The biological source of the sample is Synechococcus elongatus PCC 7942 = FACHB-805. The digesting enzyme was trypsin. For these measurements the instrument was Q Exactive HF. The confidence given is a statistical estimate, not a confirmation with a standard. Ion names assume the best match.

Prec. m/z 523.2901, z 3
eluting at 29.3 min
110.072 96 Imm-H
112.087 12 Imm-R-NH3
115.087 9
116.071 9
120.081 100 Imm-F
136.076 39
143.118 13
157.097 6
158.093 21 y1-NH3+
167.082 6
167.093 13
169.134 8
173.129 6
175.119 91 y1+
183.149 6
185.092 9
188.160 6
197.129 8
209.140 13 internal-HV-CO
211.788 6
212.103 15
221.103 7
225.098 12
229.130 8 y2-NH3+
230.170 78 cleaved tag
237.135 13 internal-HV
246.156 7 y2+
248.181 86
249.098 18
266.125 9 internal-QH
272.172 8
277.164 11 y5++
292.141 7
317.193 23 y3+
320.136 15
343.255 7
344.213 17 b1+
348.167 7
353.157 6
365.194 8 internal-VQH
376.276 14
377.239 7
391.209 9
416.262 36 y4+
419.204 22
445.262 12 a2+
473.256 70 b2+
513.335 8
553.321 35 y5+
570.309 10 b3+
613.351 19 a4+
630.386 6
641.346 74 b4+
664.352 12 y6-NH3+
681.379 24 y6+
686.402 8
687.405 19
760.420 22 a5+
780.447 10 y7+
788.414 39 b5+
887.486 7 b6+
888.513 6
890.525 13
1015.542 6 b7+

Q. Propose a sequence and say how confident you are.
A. [+229.1629]-NEPAFVQHVAAR
ID confidence: confident
Next best: none

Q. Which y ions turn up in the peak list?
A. y1, y2, y3, y4, y5, y6 and y7.

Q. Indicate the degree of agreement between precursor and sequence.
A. The calculated m/z equals 523.2896; accordingly, the error equals +1.0 ppm.